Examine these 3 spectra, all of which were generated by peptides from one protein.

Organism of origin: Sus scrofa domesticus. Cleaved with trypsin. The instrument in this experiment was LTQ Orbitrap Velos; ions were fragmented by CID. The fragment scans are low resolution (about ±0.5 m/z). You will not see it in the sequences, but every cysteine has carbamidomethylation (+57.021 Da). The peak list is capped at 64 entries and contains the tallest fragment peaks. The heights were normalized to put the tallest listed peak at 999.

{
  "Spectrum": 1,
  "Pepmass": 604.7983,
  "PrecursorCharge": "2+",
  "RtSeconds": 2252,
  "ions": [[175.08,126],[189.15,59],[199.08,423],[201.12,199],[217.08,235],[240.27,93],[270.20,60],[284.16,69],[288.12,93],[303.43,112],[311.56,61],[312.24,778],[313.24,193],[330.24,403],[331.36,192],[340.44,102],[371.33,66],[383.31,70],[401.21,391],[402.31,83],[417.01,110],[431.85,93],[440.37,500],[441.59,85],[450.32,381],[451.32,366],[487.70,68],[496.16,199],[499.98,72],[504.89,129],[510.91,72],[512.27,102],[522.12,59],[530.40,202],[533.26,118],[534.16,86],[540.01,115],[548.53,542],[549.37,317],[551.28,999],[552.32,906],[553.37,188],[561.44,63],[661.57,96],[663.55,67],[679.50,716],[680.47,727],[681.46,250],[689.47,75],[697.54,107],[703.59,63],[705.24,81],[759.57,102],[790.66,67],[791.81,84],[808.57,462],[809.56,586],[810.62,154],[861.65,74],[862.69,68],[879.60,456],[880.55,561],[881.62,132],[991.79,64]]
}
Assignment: [+42.0106]-ASEAEKTFQR
Reliability: 99%
Ions assigned: y_1 (175.08), b_2 (201.12), y_2 (303.43), b_3-H2O (312.24), b_3 (330.24), y_5^2+ (340.44), b_4-H2O (383.31), b_4 (401.21), b_4 13C (402.31), y_7^2+ (440.37), y_3 (450.32), y_8^2+ (504.89), b_5-H2O (512.27), b_5 (530.40), y_9^2+ (548.53), y_4 (551.28), y_5 (679.50), b_7 (759.57), y_6-H2O (790.66), y_6 (808.57), y_7-H2O (861.65), y_7 (879.60)

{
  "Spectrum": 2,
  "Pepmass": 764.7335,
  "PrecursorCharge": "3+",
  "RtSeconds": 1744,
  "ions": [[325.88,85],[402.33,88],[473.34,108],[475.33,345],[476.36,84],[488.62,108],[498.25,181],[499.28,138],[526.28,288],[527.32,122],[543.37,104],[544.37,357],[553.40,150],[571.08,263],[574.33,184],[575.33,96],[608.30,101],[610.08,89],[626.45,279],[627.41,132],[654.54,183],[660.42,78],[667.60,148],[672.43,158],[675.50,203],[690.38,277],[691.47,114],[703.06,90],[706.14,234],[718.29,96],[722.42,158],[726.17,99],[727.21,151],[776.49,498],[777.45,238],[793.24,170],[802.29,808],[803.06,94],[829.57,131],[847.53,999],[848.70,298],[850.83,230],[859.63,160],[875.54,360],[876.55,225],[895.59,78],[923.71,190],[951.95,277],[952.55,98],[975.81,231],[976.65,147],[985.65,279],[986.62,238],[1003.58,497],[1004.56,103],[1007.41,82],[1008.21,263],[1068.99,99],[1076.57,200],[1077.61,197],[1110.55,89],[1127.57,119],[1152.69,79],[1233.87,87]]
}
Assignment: LM[+15.9949]EGKDPATTGVTKATTVGGVSR
Reliability: 99%
Ions assigned: y_5 (475.33), y_5 13C (476.36), y_6 (574.33), y_14^2+ (667.60), y_7 (675.50), b_6 (690.38), b_6 13C (691.47), y_15^2+ (718.29), y_8 (776.49), y_8 13C (777.45), y_17^2+ (802.29), y_9 (847.53), y_9 13C (848.70), y_18^2+ (859.63), y_19^2+ (923.71)

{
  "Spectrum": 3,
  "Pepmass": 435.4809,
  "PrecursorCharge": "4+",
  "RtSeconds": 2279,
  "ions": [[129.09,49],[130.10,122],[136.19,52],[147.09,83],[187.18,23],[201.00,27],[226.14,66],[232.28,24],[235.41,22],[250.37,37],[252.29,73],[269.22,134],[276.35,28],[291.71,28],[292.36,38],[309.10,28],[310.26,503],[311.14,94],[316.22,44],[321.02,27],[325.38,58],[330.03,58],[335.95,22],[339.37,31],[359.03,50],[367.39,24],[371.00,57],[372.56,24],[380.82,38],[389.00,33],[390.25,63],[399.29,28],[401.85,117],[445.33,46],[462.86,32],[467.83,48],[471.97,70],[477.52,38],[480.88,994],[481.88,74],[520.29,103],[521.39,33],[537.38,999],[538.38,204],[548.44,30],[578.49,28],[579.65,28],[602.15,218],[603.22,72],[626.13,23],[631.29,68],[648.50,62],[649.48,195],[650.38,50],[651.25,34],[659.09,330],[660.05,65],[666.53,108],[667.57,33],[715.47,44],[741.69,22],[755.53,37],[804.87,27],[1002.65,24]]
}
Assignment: FKGKSPDEALENIYK
Reliability: 99%
Ions assigned: y_1-NH3 (130.10), Y immonium (136.19), y_1 (147.09), y_4^2+ (269.22), b_2 (276.35), y_2 (310.26), b_3-NH3 (316.22), b_7^2+ (380.82), b_11^3+ (401.85), b_8^2+ (445.33), b_9^2+ (480.88), y_4-NH3 or a_5 (520.29), y_4 (537.38), y_4 13C (538.38), b_5 (548.44), b_11^2+ (602.15), y_5-NH3 (649.48), y_5-NH3 13C (650.38), b_12^2+ (659.09), y_5 (666.53), y_5 13C (667.57), b_13^2+ (715.47)

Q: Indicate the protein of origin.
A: Tubulin polymerization promoting protein family member 2 (TPPP2, A0A8D0QLY7).

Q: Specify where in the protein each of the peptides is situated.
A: ASEAEKTFQR (2-11), FKGKSPDEALENIYK (82-96), LMEGKDPATTGVTKATTVGGVSR (97-119).

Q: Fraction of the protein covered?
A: Out of 171 residues, 48; that is 28%.